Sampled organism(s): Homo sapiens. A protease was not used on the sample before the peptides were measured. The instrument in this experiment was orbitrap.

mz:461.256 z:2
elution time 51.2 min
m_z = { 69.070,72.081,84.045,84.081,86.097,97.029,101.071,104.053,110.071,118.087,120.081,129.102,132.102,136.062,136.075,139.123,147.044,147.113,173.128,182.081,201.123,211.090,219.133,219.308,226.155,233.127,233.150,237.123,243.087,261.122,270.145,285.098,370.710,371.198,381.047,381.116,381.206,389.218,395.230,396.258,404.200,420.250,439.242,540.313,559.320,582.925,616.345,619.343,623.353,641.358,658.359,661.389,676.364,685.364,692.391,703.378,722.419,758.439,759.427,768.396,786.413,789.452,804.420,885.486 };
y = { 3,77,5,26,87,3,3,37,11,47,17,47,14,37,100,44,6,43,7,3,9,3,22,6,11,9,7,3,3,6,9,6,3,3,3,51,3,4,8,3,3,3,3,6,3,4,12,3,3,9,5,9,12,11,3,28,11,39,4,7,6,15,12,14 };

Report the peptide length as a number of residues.
Number of residues: 9.

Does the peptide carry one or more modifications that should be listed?
No, there is none to report.

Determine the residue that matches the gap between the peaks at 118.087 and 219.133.
A gap of 101.046 fits threonine (T), residue mass 101.048.

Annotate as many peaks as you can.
{"y1": 118.087, "y2": 219.133, "y7": 661.389, "y8": 758.439, "b2": 261.122, "b3": 389.218, "b5": 559.320, "b6": 616.345, "b7": 703.378, "b8": 804.420, "y2-H2O": 201.123, "b7-H2O": 685.364, "b8-H2O": 786.413, "a2": 233.127, "int(PK)": 226.155, "int(PKGL)": 396.258, "int(PKGLGS)": 540.313, "immonium V": 72.081, "immonium K-NH3": 84.081, "immonium L/I": 86.097, "immonium Y": 136.075}

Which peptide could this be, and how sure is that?
YPKGLGSTV
Assignment confidence: 99%

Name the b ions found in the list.
b2, b3, b5, b6, b7 and b8.